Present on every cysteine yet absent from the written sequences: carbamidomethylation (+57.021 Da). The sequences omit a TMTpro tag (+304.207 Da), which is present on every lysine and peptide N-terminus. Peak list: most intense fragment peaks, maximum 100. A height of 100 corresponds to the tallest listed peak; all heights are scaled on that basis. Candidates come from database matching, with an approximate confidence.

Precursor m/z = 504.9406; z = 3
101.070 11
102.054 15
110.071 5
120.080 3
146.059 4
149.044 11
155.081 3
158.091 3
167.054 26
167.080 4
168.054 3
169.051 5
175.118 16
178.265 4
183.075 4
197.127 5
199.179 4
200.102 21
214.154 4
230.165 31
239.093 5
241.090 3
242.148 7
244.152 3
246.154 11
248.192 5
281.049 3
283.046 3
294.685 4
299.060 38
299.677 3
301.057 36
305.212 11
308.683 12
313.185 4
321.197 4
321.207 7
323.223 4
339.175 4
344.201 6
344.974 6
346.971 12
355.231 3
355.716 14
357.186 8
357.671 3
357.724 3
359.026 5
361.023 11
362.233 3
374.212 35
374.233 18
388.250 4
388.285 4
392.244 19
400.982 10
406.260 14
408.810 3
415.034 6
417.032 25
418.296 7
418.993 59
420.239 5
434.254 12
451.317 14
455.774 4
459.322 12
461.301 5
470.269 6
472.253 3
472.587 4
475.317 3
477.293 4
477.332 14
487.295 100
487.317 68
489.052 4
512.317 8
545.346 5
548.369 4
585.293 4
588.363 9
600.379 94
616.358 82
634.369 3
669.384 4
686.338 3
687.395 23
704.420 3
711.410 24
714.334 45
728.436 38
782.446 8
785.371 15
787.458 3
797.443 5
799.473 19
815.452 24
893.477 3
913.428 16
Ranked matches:
* S(ph)LEAQIIQAR [good]
Calculated mass: 1511.8033 Da
Mass error: -2.2 ppm
Share of listed intensity explained: 54%
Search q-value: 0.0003
Observed mass: 1511.800 Da
Assignments: y1 +R = 175.118, y2 +A = 246.154, y3 +Q = 374.212, y4 +I = 487.295, y4++ = 244.152, y5 +I = 600.379, y6 +Q = 728.436, y7 +A = 799.473, b2 +S(ph)L = 585.293, b3 +E = 714.334, b4 +A = 785.371, b5 +Q = 913.428, y1-NH3 = 158.091, y3-NH3 = 357.186, y4-NH3 = 470.269, y6-NH3 = 711.410, y7-NH3 = 782.446, b2-H3PO4 = 487.317, b3-H3PO4 = 616.358, b4-H3PO4 = 687.395, b5-H3PO4 = 815.452, a3 = 686.338, int AQ = 200.102, int QI-CO = 214.154, int QI = 242.148, int AQI = 313.185, int QII = 355.231, imm Q = 101.070, imm E = 102.054, tag ion = 305.212

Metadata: Conditions of this sample: fraction: 6. Digestion: trypsin. Precursor fragmentation: HCD.